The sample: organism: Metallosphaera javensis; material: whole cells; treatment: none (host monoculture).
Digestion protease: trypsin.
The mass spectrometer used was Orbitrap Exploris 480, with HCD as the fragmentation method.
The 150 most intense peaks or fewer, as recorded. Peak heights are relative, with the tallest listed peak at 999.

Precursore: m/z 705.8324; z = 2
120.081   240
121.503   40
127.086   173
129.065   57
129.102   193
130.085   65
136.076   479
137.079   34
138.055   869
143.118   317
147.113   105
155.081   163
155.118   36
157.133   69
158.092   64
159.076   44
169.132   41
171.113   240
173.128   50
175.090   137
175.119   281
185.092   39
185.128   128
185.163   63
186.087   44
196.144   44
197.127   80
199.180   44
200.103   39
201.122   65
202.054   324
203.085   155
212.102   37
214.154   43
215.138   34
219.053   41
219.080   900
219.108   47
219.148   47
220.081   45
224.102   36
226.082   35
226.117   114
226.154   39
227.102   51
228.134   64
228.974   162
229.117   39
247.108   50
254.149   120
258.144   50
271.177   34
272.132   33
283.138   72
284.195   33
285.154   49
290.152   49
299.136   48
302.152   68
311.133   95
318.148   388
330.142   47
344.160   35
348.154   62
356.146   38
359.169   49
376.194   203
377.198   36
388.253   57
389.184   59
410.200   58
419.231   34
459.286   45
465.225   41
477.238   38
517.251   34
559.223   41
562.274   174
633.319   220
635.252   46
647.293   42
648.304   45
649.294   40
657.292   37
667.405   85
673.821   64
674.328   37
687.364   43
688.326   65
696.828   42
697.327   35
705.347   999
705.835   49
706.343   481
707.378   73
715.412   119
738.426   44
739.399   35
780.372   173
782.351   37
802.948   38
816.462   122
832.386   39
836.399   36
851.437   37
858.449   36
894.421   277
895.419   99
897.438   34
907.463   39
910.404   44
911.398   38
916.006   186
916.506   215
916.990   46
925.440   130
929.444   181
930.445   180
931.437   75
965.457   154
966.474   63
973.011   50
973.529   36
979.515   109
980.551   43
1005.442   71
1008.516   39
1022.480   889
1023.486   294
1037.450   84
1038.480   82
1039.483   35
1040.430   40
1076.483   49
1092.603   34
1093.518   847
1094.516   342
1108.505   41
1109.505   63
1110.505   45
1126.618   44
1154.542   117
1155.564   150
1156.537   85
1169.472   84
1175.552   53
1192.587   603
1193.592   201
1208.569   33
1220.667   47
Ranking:
1. AMVSGANFAWSNR	99%
Modifications: none
Elemental formula: C61H91N19O18S
Precursor error: -0.5 ppm
Matched intensity: 24%
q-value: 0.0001
Precursor neutral mass: 1409.650 Da
Explained peaks: y9 1022.48, int MVS 318.15, y9 M+1 1023.49, y1 175.12, y7 894.42, immonium F 120.08, y5 633.32, y3 376.19, y4 562.27, y6 780.37, b2 203.09, y8 965.46, a2 175.09, y7 M+1 895.42, y9-NH3 1005.44, b3 302.15, y1-NH3 158.09, y10 1109.51, b4 389.18, precursor^2 705.84, y3-NH3 359.17, int SGAN 330.14, y10 M+1 1110.51, precursor-H2O^2 696.83, y3 M+1 377.20, precursor-H2O^2 M+1 697.33, b6 517.25, y2-NH3 272.13, y11 1208.57